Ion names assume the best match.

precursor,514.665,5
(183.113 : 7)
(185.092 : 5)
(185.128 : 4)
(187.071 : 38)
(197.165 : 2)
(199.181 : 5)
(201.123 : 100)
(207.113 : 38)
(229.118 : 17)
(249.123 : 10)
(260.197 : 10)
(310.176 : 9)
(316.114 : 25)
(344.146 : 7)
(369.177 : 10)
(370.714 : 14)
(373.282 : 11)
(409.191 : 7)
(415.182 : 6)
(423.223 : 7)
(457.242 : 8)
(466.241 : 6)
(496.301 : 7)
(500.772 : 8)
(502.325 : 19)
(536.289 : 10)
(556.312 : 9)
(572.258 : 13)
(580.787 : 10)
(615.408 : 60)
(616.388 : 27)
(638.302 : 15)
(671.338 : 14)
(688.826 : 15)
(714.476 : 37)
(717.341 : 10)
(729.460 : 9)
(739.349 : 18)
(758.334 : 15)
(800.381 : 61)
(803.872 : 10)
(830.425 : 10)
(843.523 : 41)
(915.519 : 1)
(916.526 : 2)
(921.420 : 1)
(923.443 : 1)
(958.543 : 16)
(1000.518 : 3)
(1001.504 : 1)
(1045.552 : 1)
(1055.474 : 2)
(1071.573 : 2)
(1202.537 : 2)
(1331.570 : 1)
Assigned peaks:
ion	m/z
y3+	423.223
y9++	580.787
b6+	616.388
y10++	638.302
y11++	688.826
b7+	729.460
y12++	739.349
y13++	803.872
y8+	1045.552
Likeliest peptide: KLFIGGLSFETTDDSLREHFEK - fairly high, 90%
PTMs: none; Monoisotopic mass: 2568.2860 Da; Matched intensity: 14%; Cleavages seen: 9 of 21; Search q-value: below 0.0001; Observed mass: 2568.289 Da
Another precursor seems to contribute: ADEVLEILK, charge 2, m/z 515.29; its peaks: b2+ 187.071, y2+ 260.197, b3+ 316.114, y3+ 373.282, b4+ 415.182, y4+ 502.325, y5+ 615.408, y6+ 714.476, y7+ 843.523, y8+ 958.543

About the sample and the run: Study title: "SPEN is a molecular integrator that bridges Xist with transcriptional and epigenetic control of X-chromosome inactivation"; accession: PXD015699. The sample analysed here came from Mus musculus. Recorded for this sample: material: nuclear extract; extract: GFP-trap immunoprecipitate. The proteins had been digested by trypsin. Which instrument and fragmentation? Q Exactive HF-X and HCD.